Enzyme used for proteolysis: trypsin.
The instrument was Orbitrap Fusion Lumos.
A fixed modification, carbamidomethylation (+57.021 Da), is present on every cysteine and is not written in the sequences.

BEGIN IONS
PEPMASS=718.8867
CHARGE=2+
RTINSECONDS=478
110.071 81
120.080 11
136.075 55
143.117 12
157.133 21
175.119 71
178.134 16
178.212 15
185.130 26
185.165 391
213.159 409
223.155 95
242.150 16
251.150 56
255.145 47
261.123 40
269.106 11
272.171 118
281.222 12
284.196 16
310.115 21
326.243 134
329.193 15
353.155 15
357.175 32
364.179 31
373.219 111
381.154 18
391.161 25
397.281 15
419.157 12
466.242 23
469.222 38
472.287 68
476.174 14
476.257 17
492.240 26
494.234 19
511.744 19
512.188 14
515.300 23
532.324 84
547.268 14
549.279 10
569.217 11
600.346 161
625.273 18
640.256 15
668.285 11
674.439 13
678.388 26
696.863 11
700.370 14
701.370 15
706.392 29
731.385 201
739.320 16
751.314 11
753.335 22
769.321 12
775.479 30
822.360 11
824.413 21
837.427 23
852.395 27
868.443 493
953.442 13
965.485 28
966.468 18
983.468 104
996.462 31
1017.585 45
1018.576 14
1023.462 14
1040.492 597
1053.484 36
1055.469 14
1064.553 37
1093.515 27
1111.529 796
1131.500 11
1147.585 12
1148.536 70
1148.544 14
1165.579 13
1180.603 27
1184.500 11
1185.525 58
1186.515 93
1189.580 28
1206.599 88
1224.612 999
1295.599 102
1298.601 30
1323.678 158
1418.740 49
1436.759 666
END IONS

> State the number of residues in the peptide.
It contains 13 residues.

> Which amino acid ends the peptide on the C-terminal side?
Arginine (R)

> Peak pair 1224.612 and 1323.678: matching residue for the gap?
The distance between the peaks is 99.066, which fits the residue mass of valine (V), 99.068.

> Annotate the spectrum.
175.119: y1, 272.171: y2, 373.219: y3, 472.287: y4, 600.346: y5, 731.385: y6, 868.443: y7, 983.468: y8, 492.240: y8++, 1040.492: y9, 1111.529: y10, 1224.612: y11, 1323.678: y12, 213.159: b2, 326.243: b3, 397.281: b4, 706.392: b7, 837.427: b8, 965.485: b9, 1064.553: b10, 255.145: y2-NH3, 1023.462: y9-NH3, 511.744: y9-H2O++, 1093.515: y10-H2O, 547.268: y10-H2O++, 1206.599: y11-H2O, 1147.585: b11-H2O, 185.165: a2, 678.388: a7, 1436.759: prec, 157.133: internal LA-CO, 185.130: internal LA, 242.150: internal LAG, 269.106: internal HM, 284.196: internal VLA, 310.115: internal GDH, 357.175: internal LAGD, 381.154: internal AGDH, 512.188: internal DHMQ, 110.071: Imm-H

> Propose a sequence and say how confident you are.
  LVLAGDHMQVTPR, secure, 99%

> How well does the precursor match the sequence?
Error -1.2 ppm vs. calculated m/z 718.8876.

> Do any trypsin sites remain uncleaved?
There are none.